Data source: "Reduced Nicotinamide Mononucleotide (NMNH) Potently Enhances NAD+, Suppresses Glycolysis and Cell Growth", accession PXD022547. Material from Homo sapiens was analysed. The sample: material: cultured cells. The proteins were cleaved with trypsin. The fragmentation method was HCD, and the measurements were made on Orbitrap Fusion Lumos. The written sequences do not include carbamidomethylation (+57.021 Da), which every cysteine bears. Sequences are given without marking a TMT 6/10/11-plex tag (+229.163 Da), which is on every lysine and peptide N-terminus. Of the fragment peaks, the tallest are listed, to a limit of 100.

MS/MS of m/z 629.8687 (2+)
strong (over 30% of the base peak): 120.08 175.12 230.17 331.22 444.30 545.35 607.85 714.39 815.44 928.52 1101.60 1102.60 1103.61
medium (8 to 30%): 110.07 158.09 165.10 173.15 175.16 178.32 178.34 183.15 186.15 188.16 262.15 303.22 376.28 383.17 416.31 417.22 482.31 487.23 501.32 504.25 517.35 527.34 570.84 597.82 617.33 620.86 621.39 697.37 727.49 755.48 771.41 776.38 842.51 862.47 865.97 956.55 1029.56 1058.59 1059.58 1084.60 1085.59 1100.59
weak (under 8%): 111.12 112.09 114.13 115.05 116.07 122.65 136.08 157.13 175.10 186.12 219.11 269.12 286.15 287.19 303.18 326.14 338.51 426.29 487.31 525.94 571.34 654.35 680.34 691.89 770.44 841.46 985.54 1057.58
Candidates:
- TLTPISGGQR (prob. 0.99)
PTMs: only the fixed ones | Chemical formula: C51[13C]4H96N15[15N]O17 | Mass error: -1.2 ppm | Backbone bonds with an ion: 8 of 9 | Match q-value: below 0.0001 | Source protein: Origin recognition complex subunit 1 (ORC1, Q13415) | Location: 335-344 | Species: Homo sapiens | Residues the ladder does not order: none
Peak assignments:
| m/z | ion |
|---|---|
| 230.17 | tag ion |
| 545.35 | b3 |
| 714.39 | y7 |
| 175.12 | y1 |
| 331.22 | b1 |
| 444.30 | b2 |
| 928.52 | y9 |
| 815.44 | y8 |
| 620.86 | parent-18^2 |
| 755.48 | b5 |
| 303.22 | a1 |
| 697.37 | y7-17 |
| 527.34 | b3-18 |
| 956.55 | b8 |
| 842.51 | b6 |
| 416.31 | a2 |
| 487.23 | y5-17 |
| 727.49 | a5 |
| 1084.60 | b9 |
| 504.25 | y5 |
| 617.33 | y6 |
| 158.09 | y1-17 |
| 417.22 | y4 |
| 517.35 | a3 |
| 286.15 | y2-17 |
| 426.29 | b2-18 |
| 303.18 | y2 |
| 112.09 | imm. R-17 |